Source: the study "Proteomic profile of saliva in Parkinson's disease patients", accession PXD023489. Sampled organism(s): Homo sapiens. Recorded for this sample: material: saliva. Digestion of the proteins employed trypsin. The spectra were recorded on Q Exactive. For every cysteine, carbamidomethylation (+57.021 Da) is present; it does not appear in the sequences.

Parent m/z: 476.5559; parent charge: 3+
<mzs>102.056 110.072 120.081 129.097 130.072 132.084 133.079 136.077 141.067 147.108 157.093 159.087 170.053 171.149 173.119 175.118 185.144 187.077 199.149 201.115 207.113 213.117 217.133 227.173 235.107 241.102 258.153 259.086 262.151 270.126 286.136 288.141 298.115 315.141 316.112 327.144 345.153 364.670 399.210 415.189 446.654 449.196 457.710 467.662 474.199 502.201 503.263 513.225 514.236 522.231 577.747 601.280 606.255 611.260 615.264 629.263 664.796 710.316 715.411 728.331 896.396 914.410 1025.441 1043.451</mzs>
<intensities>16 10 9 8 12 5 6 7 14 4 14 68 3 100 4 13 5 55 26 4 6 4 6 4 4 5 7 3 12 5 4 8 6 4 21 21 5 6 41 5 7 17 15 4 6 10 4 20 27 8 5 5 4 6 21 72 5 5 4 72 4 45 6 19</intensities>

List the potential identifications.
VVGEEWVDDHSR - very strong

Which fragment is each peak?
mz,ion
102.056,E immonium
110.072,H immonium
171.149,a2
175.118,y1
262.151,y2
316.112,int GEE
364.670,y6 2+
399.210,y3
449.196,y7-NH3 2+
457.710,y7 2+
513.225,y8-H2O 2+
514.236,y4
522.231,y8 2+
577.747,y9-H2O 2+
606.255,y10-H2O 2+
615.264,y10 2+
629.263,y5
664.796,y11 2+
710.316,y6-H2O
728.331,y6
896.396,y7-H2O
1025.441,y8-H2O
1043.451,y8

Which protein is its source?
Cornulin (CRNN, Q9UBG3), residues 437 to 448.

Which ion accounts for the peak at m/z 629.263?
The identity of the m/z 629.263 peak is y5: the last 5 residues (DDHSR), charge 1+.